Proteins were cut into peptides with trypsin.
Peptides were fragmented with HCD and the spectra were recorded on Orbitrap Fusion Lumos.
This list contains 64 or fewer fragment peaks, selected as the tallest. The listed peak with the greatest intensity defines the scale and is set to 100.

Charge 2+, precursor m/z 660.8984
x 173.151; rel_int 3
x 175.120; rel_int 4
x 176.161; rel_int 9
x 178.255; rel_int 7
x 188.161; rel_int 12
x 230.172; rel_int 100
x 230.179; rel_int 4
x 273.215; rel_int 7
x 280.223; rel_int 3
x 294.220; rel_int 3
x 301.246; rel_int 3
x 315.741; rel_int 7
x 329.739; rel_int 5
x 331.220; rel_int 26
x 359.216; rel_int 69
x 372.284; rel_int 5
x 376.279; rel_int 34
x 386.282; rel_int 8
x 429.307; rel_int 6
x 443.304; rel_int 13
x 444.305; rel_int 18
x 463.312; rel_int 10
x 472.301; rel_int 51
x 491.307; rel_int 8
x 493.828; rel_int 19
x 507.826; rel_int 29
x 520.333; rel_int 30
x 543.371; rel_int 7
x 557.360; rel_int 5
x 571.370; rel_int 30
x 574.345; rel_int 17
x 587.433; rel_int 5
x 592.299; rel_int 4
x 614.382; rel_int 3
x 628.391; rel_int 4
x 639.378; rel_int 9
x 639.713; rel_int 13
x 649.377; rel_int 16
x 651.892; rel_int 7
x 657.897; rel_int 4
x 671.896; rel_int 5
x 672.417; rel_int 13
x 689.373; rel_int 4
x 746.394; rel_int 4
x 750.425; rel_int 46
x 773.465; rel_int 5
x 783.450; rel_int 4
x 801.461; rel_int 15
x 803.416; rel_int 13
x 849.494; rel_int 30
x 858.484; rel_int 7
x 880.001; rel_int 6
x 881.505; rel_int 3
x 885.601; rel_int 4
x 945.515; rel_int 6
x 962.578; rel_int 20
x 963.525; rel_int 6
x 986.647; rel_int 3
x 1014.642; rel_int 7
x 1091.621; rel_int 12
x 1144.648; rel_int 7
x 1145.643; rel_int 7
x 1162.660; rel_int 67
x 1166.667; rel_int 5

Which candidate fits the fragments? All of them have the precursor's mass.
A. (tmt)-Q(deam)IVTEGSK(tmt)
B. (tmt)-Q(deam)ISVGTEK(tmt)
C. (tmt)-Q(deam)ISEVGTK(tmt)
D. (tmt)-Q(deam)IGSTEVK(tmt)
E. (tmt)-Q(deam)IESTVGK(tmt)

The answer is A, (tmt)-Q(deam)IVTEGSK(tmt).

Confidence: 0.99
Peak assignments:
tag ion 230.172
a1 331.220
b1 359.216
y1 376.279
a2 444.305
y2 463.312
b2 472.301
y3 520.333
a3 543.371
b3 571.370
y4 649.377
precursor-H2O 2+ 651.892
b4 672.417
y5 750.425
a5 773.465
b5-H2O 783.450
b5 801.461
y6 849.494
b6 858.484
b7 945.515
y7 962.578